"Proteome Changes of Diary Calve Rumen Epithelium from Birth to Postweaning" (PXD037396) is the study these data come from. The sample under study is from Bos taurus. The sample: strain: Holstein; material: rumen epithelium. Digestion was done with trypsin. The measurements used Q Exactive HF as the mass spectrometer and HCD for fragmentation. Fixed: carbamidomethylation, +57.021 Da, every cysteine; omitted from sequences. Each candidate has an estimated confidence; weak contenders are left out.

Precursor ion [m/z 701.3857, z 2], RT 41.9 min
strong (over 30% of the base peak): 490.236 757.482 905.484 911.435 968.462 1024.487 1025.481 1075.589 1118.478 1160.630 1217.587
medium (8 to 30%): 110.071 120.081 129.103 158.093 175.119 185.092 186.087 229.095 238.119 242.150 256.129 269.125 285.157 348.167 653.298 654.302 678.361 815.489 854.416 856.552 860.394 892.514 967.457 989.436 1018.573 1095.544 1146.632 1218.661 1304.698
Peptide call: PSAAGINLMIGTTR (0.99)
Modifications: none
Calculated mass: 1400.7446 Da
Error: +8.7 ppm
Explained intensity: 28%
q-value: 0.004
Protein match: ATP-dependent RNA helicase A (DHX9, Q28141)
Location: 1138-1151
Protein's organism: Bos taurus
Precursor neutral mass: 1400.757 Da
Order taken from the database: N7-L8, M9-T13
Peak labels: y10 at 1075.589 | y8 at 905.484 | y13 at 1304.698 | y11 at 1146.632 | b3 at 256.129 | y1-NH3 at 158.093 | y1 at 175.119 | b2 at 185.092 | internal AGI at 242.150 | internal GIN at 285.157 | y6 at 678.361 | b3-H2O at 238.119 | y9 at 1018.573